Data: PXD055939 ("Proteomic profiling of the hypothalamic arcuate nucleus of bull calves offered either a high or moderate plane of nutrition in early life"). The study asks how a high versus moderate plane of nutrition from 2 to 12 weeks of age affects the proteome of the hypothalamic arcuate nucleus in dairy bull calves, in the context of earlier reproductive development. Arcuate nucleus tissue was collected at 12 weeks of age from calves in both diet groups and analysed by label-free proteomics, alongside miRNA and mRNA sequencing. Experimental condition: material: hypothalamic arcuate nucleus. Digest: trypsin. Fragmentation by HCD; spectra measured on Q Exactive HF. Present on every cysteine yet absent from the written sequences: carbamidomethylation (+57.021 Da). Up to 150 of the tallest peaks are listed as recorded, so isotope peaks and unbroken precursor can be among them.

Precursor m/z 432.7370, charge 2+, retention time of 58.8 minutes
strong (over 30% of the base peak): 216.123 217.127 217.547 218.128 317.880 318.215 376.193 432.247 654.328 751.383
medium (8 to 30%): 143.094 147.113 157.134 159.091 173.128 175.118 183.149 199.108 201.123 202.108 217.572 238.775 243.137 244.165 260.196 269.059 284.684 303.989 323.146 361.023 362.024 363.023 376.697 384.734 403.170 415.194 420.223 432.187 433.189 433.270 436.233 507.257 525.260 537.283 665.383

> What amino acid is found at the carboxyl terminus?
Lysine (K)

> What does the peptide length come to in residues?
Its length is 7 residues.

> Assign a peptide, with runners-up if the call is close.
LPFSCLK 99%

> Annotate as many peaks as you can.
147.113 [y1]; 183.149 [a2]; 260.196 [y2]; 376.193 [y6^2]; 376.697 [y6^2 13C]; 420.223 [y3]; 507.257 [y4]; 654.328 [y5]; 751.383 [y6]